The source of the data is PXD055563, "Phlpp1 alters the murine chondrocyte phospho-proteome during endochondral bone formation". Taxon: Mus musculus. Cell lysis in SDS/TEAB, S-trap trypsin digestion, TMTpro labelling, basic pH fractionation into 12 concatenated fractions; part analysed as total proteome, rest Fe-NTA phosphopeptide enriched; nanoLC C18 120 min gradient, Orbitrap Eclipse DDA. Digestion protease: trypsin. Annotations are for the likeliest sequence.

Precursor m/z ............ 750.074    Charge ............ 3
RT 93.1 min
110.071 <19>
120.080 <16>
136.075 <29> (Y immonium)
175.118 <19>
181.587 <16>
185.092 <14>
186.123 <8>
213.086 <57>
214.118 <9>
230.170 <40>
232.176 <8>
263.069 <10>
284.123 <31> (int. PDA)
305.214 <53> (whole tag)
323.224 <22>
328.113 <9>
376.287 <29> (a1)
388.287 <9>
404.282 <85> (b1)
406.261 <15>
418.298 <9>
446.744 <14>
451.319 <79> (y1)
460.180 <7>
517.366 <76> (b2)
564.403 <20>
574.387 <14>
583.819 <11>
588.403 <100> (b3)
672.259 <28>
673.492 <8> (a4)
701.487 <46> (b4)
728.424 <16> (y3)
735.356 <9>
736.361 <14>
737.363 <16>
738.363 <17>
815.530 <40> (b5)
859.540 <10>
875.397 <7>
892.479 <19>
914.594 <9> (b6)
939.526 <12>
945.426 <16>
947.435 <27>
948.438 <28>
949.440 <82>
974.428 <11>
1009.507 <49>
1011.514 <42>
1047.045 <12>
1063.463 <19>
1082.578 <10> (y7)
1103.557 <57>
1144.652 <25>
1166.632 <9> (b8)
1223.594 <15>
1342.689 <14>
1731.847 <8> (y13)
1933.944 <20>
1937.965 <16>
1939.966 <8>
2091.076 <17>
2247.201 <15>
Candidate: [TMTpro]-VIAINVDDPDAANYK[TMTpro] + a sodium ion in place of a proton (+21.982 Da) (site open) (0.90)
Source protein: Inorganic pyrophosphatase (Ppa1, Q9D819)
Residues: 156-170
Observed mass: 2247.200 Da